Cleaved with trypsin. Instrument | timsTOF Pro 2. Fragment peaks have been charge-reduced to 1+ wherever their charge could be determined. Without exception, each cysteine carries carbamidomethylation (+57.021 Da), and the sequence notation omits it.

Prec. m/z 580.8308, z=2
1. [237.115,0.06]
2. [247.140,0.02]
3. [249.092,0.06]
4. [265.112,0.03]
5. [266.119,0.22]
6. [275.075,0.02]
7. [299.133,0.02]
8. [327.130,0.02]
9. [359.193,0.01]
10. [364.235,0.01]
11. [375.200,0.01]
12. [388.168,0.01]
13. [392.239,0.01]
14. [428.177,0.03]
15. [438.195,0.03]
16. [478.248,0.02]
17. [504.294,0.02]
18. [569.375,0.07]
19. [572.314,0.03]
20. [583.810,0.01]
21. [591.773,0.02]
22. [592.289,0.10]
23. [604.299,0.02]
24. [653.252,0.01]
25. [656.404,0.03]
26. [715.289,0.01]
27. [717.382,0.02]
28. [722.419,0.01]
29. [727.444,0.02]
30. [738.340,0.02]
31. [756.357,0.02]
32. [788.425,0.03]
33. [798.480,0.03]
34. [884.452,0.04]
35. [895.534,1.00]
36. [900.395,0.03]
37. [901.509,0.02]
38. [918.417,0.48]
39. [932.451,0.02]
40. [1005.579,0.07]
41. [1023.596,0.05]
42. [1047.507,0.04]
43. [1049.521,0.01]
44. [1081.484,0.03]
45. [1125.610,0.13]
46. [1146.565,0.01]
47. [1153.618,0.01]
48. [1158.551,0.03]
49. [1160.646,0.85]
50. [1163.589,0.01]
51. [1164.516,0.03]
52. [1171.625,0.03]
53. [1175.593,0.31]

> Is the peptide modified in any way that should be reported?
None.

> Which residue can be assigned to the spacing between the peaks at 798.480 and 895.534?
Taking the difference yields 97.054, in agreement with proline (P), residue mass 97.053.

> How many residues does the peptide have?
Residue count: 11.

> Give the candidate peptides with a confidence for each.
HQPAASPVVVR - confident

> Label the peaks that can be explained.
  569.375 y5
  572.314 precursor-NH3 2+
  656.404 y6
  727.444 y7
  798.480 y8
  895.534 y9
  1005.579 y10-H2O
  1023.596 y10
  1160.646 precursor